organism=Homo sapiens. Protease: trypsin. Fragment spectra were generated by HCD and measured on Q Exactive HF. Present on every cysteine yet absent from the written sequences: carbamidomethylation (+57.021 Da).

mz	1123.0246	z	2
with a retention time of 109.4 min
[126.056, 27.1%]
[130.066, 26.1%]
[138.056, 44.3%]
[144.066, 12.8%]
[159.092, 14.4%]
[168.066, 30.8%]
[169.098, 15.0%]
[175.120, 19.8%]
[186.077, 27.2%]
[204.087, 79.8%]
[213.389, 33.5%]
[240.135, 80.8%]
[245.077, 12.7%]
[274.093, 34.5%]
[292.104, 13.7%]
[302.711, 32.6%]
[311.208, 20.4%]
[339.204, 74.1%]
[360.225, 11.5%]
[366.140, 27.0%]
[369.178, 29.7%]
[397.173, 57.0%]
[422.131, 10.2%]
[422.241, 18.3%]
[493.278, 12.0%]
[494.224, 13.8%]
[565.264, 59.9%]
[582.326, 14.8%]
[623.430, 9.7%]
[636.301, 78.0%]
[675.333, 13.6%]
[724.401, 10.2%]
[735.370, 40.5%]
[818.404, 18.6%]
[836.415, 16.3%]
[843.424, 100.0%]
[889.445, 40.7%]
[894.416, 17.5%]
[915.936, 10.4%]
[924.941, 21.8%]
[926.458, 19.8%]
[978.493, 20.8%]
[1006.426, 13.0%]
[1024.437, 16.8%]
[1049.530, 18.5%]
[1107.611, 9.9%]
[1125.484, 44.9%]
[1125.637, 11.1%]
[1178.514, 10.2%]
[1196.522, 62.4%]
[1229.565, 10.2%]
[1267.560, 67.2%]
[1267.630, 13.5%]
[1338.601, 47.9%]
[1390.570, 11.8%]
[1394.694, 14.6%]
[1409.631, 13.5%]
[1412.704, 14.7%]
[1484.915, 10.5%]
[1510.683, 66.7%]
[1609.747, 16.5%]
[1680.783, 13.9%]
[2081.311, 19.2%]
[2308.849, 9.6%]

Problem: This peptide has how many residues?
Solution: The peptide has 24 residues.

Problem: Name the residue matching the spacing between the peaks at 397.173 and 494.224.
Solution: The spacing of 97.051 matches proline (P), whose residue mass is 97.053.

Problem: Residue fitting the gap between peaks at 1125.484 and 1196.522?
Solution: The gap equals 71.038 and corresponds to alanine (A), which has a residue mass of 71.037.

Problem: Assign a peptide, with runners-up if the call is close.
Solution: [Gln->pyro-Glu]-QADVPAAVTAAAATT[Phospho]PAAEDAAAK 0.99

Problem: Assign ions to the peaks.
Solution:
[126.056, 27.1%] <none>
[130.066, 26.1%] <none>
[138.056, 44.3%] <none>
[144.066, 12.8%] <none>
[159.092, 14.4%] <none>
[168.066, 30.8%] <none>
[169.098, 15.0%] <int. PA>
[175.120, 19.8%] <none>
[186.077, 27.2%] <none>
[204.087, 79.8%] <none>
[213.389, 33.5%] <none>
[240.135, 80.8%] <int. PAA>
[245.077, 12.7%] <int. ED>
[274.093, 34.5%] <none>
[292.104, 13.7%] <none>
[302.711, 32.6%] <none>
[311.208, 20.4%] <none>
[339.204, 74.1%] <int. VPAA>
[360.225, 11.5%] <y4>
[366.140, 27.0%] <none>
[369.178, 29.7%] <a4>
[397.173, 57.0%] <b4>
[422.131, 10.2%] <none>
[422.241, 18.3%] <none>
[493.278, 12.0%] <none>
[494.224, 13.8%] <b5>
[565.264, 59.9%] <b6>
[582.326, 14.8%] <none>
[623.430, 9.7%] <none>
[636.301, 78.0%] <b7>
[675.333, 13.6%] <y7>
[724.401, 10.2%] <none>
[735.370, 40.5%] <b8>
[818.404, 18.6%] <b9-H2O>
[836.415, 16.3%] <b9>
[843.424, 100.0%] <y9>
[889.445, 40.7%] <b10-H2O>
[894.416, 17.5%] <none>
[915.936, 10.4%] <y20-H2O(2+)>
[924.941, 21.8%] <y20(2+)>
[926.458, 19.8%] <y10-H3PO4>
[978.493, 20.8%] <b11>
[1006.426, 13.0%] <y10-H2O>
[1024.437, 16.8%] <y10>
[1049.530, 18.5%] <b12>
[1107.611, 9.9%] <none>
[1125.484, 44.9%] <y11>
[1125.637, 11.1%] <none>
[1178.514, 10.2%] <y12-H2O>
[1196.522, 62.4%] <y12>
[1229.565, 10.2%] <none>
[1267.560, 67.2%] <y13>
[1267.630, 13.5%] <none>
[1338.601, 47.9%] <y14>
[1390.570, 11.8%] <none>
[1394.694, 14.6%] <none>
[1409.631, 13.5%] <y15>
[1412.704, 14.7%] <y16-H3PO4>
[1484.915, 10.5%] <none>
[1510.683, 66.7%] <y16>
[1609.747, 16.5%] <y17>
[1680.783, 13.9%] <y18>
[2081.311, 19.2%] <none>
[2308.849, 9.6%] <none>

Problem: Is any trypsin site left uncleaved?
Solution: The peptide contains none.

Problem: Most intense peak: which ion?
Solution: The peak at m/z 843.424 is the ion y9, which here means the last 9 residues (PAAEDAAAK), charge 1+.

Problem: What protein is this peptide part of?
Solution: Neuromodulin (GAP43, P17677), residues 167 to 190.

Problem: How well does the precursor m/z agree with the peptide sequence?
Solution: The error is +1.6 ppm relative to the theoretical m/z of 1123.0228.